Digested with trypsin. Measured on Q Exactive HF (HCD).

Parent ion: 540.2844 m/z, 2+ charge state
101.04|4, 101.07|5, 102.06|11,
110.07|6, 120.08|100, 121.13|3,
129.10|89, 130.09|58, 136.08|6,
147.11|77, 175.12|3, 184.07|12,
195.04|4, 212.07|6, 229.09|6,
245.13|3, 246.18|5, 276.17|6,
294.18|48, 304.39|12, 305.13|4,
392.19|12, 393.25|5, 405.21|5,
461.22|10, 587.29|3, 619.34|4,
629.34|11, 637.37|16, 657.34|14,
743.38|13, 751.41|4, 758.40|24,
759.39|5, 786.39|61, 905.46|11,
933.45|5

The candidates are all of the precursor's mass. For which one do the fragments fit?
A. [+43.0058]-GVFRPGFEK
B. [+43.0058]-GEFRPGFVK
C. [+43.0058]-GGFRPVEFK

C. b and y ions matched in the spectrum: 4 for A, 5 for B and 9 for C.

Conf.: high
Interpreted peaks: 101.04 = b1, 102.06 = immonium E, 120.08 = immonium F, 129.10 = y1-H2O, 130.09 = y1-NH3, 147.11 = y1, 276.17 = y2-H2O, 294.18 = y2, 305.13 = b3, 405.21 = y3-H2O, 461.22 = b4, 619.34 = y5, 657.34 = b6, 758.40 = a7, 786.39 = b7, 905.46 = a8, 933.45 = b8